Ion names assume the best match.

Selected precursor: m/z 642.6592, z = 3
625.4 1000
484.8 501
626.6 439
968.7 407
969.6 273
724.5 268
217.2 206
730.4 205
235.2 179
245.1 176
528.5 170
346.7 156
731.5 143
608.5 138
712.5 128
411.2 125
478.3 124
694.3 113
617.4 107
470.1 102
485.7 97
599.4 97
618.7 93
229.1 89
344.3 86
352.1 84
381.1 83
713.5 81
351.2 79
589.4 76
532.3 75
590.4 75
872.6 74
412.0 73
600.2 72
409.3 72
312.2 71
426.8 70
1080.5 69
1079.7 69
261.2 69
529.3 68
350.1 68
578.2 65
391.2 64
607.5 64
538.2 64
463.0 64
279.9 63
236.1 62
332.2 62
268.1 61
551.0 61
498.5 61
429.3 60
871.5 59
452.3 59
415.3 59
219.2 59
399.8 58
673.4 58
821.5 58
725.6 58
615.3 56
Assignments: 351.2 -> b4-18 | 391.2 -> y3 | 452.3 -> b5-18 | 484.8 -> y8(2+) | 528.5 -> b10(2+) or y4 | 608.5 -> y5-17 | 617.4 -> b6 | 625.4 -> y5 | 626.6 -> y5 iso1 | 712.5 -> b7-18 | 724.5 -> y6 | 725.6 -> y6 iso1 | 730.4 -> b7 | 871.5 -> y7 | 968.7 -> y8 | 969.6 -> y8 iso1
What it could be:
- GPITTFIVEPFVPHNEE	99%
Calculated mass: 1924.9571 Da
Precursor mass error: -0.7 ppm
Intensity explained: 49%
Observed mass: 1924.956 Da
Specificity: one end was not made by the enzyme
Order not shown by the fragments: G1-F6, V8-E9, P13-H14, N15-E17

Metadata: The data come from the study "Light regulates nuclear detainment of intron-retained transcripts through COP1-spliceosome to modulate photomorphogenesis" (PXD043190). Species of origin: Arabidopsis thaliana. Recorded for this sample: genotype: DCS4 overexpression (Flag tag); treatment: immunoprecipitation bait DCS4 (Flag tag). Proteins were digested with trypsin. The instrument in this experiment was Orbitrap Fusion; ions were fragmented by HCD. Fragment masses are of low resolution, good to about 0.5 m/z.